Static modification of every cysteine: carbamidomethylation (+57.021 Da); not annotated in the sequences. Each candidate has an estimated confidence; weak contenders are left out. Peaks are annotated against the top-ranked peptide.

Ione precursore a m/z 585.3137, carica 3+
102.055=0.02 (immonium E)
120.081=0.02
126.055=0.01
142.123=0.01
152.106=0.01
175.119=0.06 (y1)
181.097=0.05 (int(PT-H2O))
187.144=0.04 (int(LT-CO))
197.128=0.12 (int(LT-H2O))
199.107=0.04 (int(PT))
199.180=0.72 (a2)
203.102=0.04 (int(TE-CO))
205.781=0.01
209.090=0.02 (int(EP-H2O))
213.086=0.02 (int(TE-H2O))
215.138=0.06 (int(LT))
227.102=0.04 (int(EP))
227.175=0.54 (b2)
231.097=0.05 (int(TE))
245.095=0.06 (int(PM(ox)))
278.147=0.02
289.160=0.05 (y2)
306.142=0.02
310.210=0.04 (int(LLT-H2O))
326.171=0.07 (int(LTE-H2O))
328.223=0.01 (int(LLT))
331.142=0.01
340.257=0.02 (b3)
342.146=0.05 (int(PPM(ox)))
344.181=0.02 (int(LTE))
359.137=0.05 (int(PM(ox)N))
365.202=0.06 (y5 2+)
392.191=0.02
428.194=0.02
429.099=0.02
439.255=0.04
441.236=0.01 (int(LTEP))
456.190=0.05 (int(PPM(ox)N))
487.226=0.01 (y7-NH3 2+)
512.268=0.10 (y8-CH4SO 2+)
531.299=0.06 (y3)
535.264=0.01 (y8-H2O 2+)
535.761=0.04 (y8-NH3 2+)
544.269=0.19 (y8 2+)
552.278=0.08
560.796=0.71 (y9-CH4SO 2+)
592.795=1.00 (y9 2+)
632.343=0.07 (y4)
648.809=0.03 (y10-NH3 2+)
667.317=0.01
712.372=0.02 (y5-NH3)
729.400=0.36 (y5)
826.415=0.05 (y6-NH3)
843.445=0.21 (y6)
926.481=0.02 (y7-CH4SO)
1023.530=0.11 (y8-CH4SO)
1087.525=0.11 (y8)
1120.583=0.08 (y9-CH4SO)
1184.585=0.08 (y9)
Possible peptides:
* ILLTEPPM(ox)NPTK(gg)NR 99%
Modifications: oxidation on M8 and a diglycine remnant of ubiquitin on K12 | Molecular formula: C75H128N22O24S | Calculated monoisotopic mass: 1752.9193 Da | Intensity explained: 95% | Bond coverage: 10 of 13 | Source protein: Actin-related protein 2 (ACTR2, P61160) | Position in protein: 107-120 | Taxon: Homo sapiens | Neutral mass: 1752.919 Da

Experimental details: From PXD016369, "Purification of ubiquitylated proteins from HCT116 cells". Biological source: Homo sapiens. Sample details: strain: HCT116; material: cells; health: colon carcinoma; treatment: untreated; dose: 0 M; time: 0 min; extract: di-Gly peptide enrichment of TUBE-captured ubiquitylated proteins. Proteolysis: trypsin. Spectra were acquired on Q Exactive.